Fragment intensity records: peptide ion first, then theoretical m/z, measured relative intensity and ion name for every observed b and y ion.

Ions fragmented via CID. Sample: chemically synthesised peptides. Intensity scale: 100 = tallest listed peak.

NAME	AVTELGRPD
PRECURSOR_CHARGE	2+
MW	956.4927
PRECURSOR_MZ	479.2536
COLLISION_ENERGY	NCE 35
Peak m/z;height;Ion
171.113;11.9;b2
231.098;56.7;y2
272.160;7.5;b3
364.208;4.5;b7^2
387.199;16.4;y3
394.201;77.6;y7^2
401.203;17.9;b4
412.735;20.9;b8^2
443.735;3.0;y8^2
444.220;100.0;y4
514.287;53.7;b5
557.304;34.3;y5
571.309;10.4;b6
686.347;13.4;y6
727.410;65.7;b7
787.394;46.3;y7
824.462;4.5;b8
$$$$

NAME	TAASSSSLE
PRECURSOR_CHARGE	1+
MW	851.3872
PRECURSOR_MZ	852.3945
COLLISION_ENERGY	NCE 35
Peak m/z;height;Ion
331.161;2.0;b4
348.177;2.0;y3
418.193;6.0;b5
435.209;6.0;y4
505.225;12.0;b6
522.241;10.0;y5
592.257;22.0;b7
609.273;28.0;y6
680.310;54.0;y7
705.341;100.0;b8
$$$$

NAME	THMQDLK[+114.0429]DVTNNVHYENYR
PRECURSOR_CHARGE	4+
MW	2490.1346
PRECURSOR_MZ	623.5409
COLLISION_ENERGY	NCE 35
Peak m/z;height;Ion
239.114;13.0;b2
338.182;1.0;y2
363.666;1.0;b6^2
370.154;6.0;b3
372.669;1.0;y5^2
428.540;2.0;b10^3
437.202;2.0;y10^3
441.199;10.0;y6^2
452.225;4.0;y3
470.225;5.0;y11^3
484.735;31.0;b7^2
490.733;2.0;y7^2
498.213;8.0;b4
504.568;1.0;b12^3
537.591;2.0;b13^3
542.248;15.0;b8^2
547.754;3.0;y8^2
581.268;8.0;y4
583.278;10.0;b14^3
589.280;70.0;y13^3
591.782;19.0;b9^2
604.776;36.0;y9^2
613.240;33.0;b5
642.306;3.0;b10^2
655.300;56.0;y10^2
665.317;6.0;y15^3
699.328;4.0;b11^2
704.834;62.0;y11^2
708.003;8.0;y16^3
718.660;1.0;b17^3
726.324;35.0;b6
744.331;23.0;y5
751.683;32.0;y17^3
756.349;4.0;b12^2
762.347;100.0;y12^2
797.370;5.0;y18^3
805.883;7.0;b13^2
874.413;4.0;b14^2
881.390;14.0;y6
883.416;30.0;y13^2
968.462;3.0;b7
980.458;2.0;y7
997.472;3.0;y15^2
1083.489;1.0;b8
$$$$

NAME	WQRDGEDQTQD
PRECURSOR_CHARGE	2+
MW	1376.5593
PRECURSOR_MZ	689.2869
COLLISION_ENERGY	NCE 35
Peak m/z;height;Ion
262.103;10.1;y2
315.145;10.1;b2
363.151;18.2;y3
444.186;5.1;b7^2
471.246;18.2;b3
491.210;12.1;y4
508.215;9.1;b8^2
532.218;5.1;y9^2
558.739;20.2;b9^2
586.273;19.2;b4
596.247;19.2;y10^2
606.237;39.4;y5
622.768;100.0;b10^2
643.295;8.1;b5
735.279;4.0;y6
772.337;28.3;b6
792.301;10.1;y7
887.364;45.5;b7
907.328;13.1;y8
1015.423;50.5;b8
1063.429;39.4;y9
1116.470;42.4;b9
1191.487;3.0;y10
$$$$

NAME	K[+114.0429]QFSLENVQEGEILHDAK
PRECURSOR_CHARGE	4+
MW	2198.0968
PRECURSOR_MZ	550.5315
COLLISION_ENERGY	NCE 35
Peak m/z;height;Ion
186.106;1.0;b2^2
218.150;4.0;y2
259.640;1.0;b3^2
294.828;4.0;y8^3
303.156;4.0;b4^2
333.177;1.0;y3
337.842;2.0;y9^3
348.706;3.0;y6^2
359.698;10.0;b5^2
371.204;8.0;b2
380.528;8.0;y10^3
413.227;7.0;y7^2
424.219;21.0;b6^2
441.738;15.0;y8^2
451.565;14.0;y12^3
470.236;4.0;y4
481.241;16.0;b7^2
494.579;14.0;y13^3
506.259;44.0;y9^2
518.272;12.0;b3
530.775;61.0;b8^2
532.274;42.0;y14^3
561.285;32.0;y15^3
570.288;76.0;y10^2
583.320;4.0;y5
594.804;7.0;b9^2
605.304;17.0;b4
610.307;16.0;y16^3
619.822;15.0;y11^2
622.983;3.0;b15^3
652.994;2.0;y17^3
659.325;7.0;b10^2
661.325;8.0;b16^3
676.844;100.0;y12^2
685.004;3.0;b17^3
687.836;1.0;b11^2
696.404;7.0;y6
718.388;14.0;b5
741.365;76.0;y13^2
752.357;2.0;b12^2
797.907;11.0;y14^2
825.446;2.0;y7
841.423;6.0;y15^2
847.431;6.0;b6
882.468;1.0;y8
914.957;4.0;y16^2
961.474;3.0;b7
$$$$

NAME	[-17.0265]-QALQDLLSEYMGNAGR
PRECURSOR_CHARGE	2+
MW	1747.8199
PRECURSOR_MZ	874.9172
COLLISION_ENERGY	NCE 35
Peak m/z;height;Ion
296.160;2.0;b3
303.178;8.0;y3
417.220;9.0;y4
424.219;4.0;b4
474.242;40.0;y5
539.246;41.0;b5
549.256;2.0;y10^2
605.282;37.0;y6
652.330;74.0;b6
727.341;8.0;y13^2
765.414;84.0;b7
768.346;59.0;y7
783.883;10.0;y14^2
819.401;8.0;y15^2
852.446;28.0;b8
897.388;21.0;y8
981.489;7.0;b9
984.420;100.0;y9
1097.504;39.0;y10
1144.552;33.0;b10
1210.589;4.0;y11
1275.593;25.0;b11
1325.615;6.0;y12
1332.614;6.0;b12
1446.657;5.0;b13
1517.694;16.0;b14
1574.716;2.0;b15
$$$$